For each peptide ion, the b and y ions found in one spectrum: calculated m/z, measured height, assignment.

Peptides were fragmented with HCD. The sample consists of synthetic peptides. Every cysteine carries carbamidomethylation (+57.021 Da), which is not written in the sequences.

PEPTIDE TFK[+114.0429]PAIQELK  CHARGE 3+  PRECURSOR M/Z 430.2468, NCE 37
147.113	100	y1
246.134	3	b3(2+)
249.123	34	b2
260.197	100	y2
330.179	4	b5(2+)
389.239	31	y3
399.740	8	y7(2+)
491.261	81	b3
515.272	4	b8(2+)
517.298	82	y4
630.382	45	y5
659.351	27	b5
701.419	46	y6
798.472	68	y7

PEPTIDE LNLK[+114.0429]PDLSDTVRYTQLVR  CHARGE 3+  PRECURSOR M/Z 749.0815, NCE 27
175.119	1	y1
228.134	11	b2
341.218	3	b3
568.333	4	y9(2+)
583.356	8	b4
725.904	7	y12(2+)
783.418	2	y13(2+)
831.944	100	y14(2+)
953.013	12	y15(2+)
1009.555	7	y16(2+)

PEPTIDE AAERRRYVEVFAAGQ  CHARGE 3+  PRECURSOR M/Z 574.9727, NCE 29
147.076	11	y1
204.098	6	y2
275.135	2	y3
566.305	6	b9(2+)
570.296	7	y10(2+)
615.839	9	b10(2+)
689.373	22	b11(2+)
724.891	53	b12(2+)
726.397	3	y12(2+)
760.410	47	b13(2+)
788.921	100	b14(2+)

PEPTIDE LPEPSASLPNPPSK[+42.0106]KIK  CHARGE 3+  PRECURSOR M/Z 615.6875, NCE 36
147.113	9	y1
211.144	12	b2
260.197	3	y2
340.187	10	b3
371.745	8	y6(2+)
420.271	45	y7(2+)
477.293	2	y8(2+)
524.271	2	b5
525.819	9	y9(2+)
558.397	4	y4
582.361	1	y10(2+)
595.309	7	b6
645.429	10	y5
682.341	20	b7
742.482	44	y6
753.438	7	y14(2+)
795.425	21	b8
839.535	100	y7
953.578	10	y8
1006.520	7	b10
1050.631	32	y9
1163.715	1	y10
1250.747	1	y11

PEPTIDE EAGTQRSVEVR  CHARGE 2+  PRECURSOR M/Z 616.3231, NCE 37
175.119	100	y1
201.087	10	b2
274.187	70	y2
403.230	15	y3
437.249	10	y7(2+)
502.298	10	y4
516.283	5	y9(2+)
551.802	60	y10(2+)
589.330	45	y5
643.316	5	b6
730.348	5	b7
829.416	20	b8
958.459	70	b9
1057.527	15	b10

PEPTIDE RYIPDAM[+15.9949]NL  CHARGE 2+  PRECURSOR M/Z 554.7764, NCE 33
132.102	7	y1
246.145	17	y2
320.172	11	b2
323.171	3	b5(2+)
358.690	6	b6(2+)
393.180	5	y3
432.208	5	b7(2+)
433.256	98	b3
530.309	2	b4
645.336	84	b5
676.297	14	y6
716.373	100	b6
863.408	42	b7
977.451	13	b8

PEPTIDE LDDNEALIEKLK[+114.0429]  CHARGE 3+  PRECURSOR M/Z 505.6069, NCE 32
229.118	18	b2
261.156	32	y1
344.145	6	b3
372.734	10	y5(2+)
374.240	37	y2
458.188	9	b4
502.335	45	y3
587.231	43	b5
631.377	100	y4
658.268	42	b6
744.461	94	y5
771.352	11	b7
857.545	39	y6
928.583	15	y7

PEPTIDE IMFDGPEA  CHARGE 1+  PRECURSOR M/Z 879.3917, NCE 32
219.098	4	y2
245.132	36	b2
316.150	100	y3
373.172	50	y4
488.199	11	y5
507.227	6	b4
635.267	19	y6
766.308	5	y7

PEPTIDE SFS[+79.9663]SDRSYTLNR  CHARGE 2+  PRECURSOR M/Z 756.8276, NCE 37
175.119	92	y1
235.108	13	b2
289.162	12	y2
402.246	15	y3
455.249	100	y7(2+)
503.294	26	y4
512.762	11	y8(2+)
556.278	41	y9(2+)
666.357	33	y5
753.389	71	y6